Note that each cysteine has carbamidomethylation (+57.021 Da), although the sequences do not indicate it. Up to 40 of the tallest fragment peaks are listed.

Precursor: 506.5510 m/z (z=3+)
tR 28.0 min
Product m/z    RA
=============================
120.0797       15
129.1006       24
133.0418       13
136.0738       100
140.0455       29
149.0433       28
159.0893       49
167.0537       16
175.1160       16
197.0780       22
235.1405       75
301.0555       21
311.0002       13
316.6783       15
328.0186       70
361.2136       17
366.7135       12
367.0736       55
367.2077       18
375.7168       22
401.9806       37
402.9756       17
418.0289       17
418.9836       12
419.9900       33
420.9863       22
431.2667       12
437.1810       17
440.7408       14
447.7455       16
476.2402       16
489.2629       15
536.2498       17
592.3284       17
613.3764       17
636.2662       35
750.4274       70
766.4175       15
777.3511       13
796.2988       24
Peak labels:
133.0418  immonium C(cam)
159.0893  immonium W
175.1160  y1
361.2136  y3
437.1810  b5
476.2402  y4
536.2498  b6
636.2662  y5
796.2988  y6
Top hit: GHNGAVWCCDVSR
Assignment confidence: near certain, 99%
Mods: only the fixed ones | Chemical formula: C61H92N22O20S2 | Calculated monoisotopic mass: 1516.6300 Da | Bonds covered: 7 of 12 | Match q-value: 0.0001 | Neutral mass: 1516.631 Da | Order taken from the database: G1-A5, V11-S12

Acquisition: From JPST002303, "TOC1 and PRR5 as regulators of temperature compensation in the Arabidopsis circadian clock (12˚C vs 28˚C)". Sample species: Arabidopsis thaliana. Peptides were produced with trypsin as the protease. Acquisition: HCD on Orbitrap Exploris 480.